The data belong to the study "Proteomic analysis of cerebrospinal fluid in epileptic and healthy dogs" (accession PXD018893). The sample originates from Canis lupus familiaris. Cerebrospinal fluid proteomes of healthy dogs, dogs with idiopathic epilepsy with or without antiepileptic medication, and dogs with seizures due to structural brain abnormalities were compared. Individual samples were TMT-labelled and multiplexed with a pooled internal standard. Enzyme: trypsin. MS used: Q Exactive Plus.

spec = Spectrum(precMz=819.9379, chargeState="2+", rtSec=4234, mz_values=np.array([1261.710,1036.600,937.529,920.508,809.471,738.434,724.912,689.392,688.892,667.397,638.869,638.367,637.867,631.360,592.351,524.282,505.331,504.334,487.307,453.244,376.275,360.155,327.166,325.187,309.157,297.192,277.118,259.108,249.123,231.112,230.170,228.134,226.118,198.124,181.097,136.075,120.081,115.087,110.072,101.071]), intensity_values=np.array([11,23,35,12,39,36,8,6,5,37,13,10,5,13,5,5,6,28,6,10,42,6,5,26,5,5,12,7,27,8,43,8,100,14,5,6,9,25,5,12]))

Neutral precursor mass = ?
Neutral mass = 2 × (m/z − 1.00728) = 1637.861 Da.

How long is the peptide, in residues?
12 residues long.

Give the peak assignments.
376.275 [y1+ +K[+229.1629]], 504.334 [y2+ +Q], 667.397 [y3+ +Y], 738.434 [y4+ +A], 809.471 [y5+ +A], 937.529 [y6+ +Q], 1036.600 [y7+ +V], 1261.710 [y9+ +PQ], 631.360 [y9++], 277.118 [b2+ +EF], 487.307 [y2-NH3+], 920.508 [y6-NH3+], 259.108 [b2-H2O+], 360.155 [b3-H2O+], 249.123 [a2+], 198.124 [internal PQ-CO], 226.118 [internal PQ], 228.134 [internal QV], 309.157 [internal TPQ-H2O], 325.187 [internal PQV], 327.166 [internal TPQ], 453.244 [internal PQVQ], 524.282 [internal PQVQA], 101.071 [imm. Q], 120.081 [imm. F], 136.075 [imm. Y], 230.170 [tag ion]

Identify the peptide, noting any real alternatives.
#1 EFTPQVQAAYQK[+229.1629]	0.99